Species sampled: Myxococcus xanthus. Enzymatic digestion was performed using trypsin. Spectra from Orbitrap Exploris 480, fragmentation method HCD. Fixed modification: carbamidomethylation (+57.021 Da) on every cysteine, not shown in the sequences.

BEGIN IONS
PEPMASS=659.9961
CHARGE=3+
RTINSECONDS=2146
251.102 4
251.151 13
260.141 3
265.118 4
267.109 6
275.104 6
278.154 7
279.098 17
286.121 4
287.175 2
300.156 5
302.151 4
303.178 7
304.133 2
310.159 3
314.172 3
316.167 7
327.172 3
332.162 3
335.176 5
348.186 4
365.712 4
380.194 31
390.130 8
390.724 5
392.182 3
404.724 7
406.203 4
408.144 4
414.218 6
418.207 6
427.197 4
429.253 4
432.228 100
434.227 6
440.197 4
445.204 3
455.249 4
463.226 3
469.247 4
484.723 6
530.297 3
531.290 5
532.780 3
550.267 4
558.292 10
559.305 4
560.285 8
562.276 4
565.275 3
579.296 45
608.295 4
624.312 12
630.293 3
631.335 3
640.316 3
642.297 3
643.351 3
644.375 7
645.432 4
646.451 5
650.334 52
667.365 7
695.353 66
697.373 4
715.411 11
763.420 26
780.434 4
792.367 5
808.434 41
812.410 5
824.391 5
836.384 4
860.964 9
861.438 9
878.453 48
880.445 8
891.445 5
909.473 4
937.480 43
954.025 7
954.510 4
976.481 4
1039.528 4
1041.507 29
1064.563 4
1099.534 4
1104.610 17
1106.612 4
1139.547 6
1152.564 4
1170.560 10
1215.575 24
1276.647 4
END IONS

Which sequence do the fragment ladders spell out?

From precursor m/z 659.9961 and charge 3+, the neutral mass comes to 1976.966 Da.

The y ions, taken from the C-terminus, build up from water plus a proton (19.018):
y2 278.154: +259.136 = maybe K + M; order not shown
y3 335.176: +57.022 = G
y4 432.228: +97.052 = P
y5 579.296: +147.068 = F
y6 650.334: +71.038 = A
y7 763.420: +113.086 = L/I
y8 878.453: +115.033 = D
y9 1041.507: +163.054 = Y
y10 1170.560: +129.053 = E
Last y -> MH+ (whole peptide): 807.41 = a gap (residues unknown)

b ladder from the N-terminus, baseline proton = 1.007:
b2 251.151: +250.144 = maybe H + L/I; order not shown
b3 380.194: +129.043 = E
b5 624.312: +244.118 = maybe F + P, or L/I + M; order not shown
b6 695.353: +71.041 = A
b7 808.434: +113.081 = L/I
b8 937.480: +129.046 = E
b10 1215.575: +278.095 = maybe D + Y, or F + M, or M + M(+15.99); order not shown

So far the sequence reads [250.144 Da]E[244.118 Da]ALEYDLAFPG[259.136 Da], with masses in place of the unread parts. Leu and Ile weigh the same, so both are written L.

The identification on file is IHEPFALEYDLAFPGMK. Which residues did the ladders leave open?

IH accounts for the 250.144 gap (calc. 250.143).
PF accounts for the 244.118 gap (calc. 244.121).
MK accounts for the 259.136 gap (calc. 259.135).
Whole peptide: calculated 1976.971 Da, measured 1976.966.

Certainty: firm
Fragment matches: 251.102 is YD-CO internal, 251.151 is b2, 260.141 is y2-H2O, 267.109 is HE internal, 278.154 is y2, 279.098 is YD internal, 286.121 is PGM internal, 300.156 is DLA internal, 302.151 is FPG internal, 314.172 is ALE internal, 316.167 is PFA internal, 335.176 is y3, 380.194 is b3, 390.130 is EYD-H2O internal, 392.182 is YDL internal, 404.724 is b7^2, 408.144 is EYD internal, 414.218 is y4-H2O, 429.253 is PFAL internal, 432.228 is y4, 469.247 is b8^2, 558.292 is PFALE internal, 562.276 is y5-NH3, 579.296 is y5, 608.295 is b10^2, 624.312 is b5, 650.334 is y6, 695.353 is b6, 763.420 is y7, 808.434 is b7, 878.453 is y8, 937.480 is b8, 1041.507 is y9, 1170.560 is y10, 1215.575 is b10
Looks chimeric with: QATEEAPTSALYAILDGAR, charge 3, m/z 659.67; its peaks: 303.178 is y3, 418.207 is y4, 531.290 is y5, 644.375 is y6, 715.411 is y7, 1099.534 is b11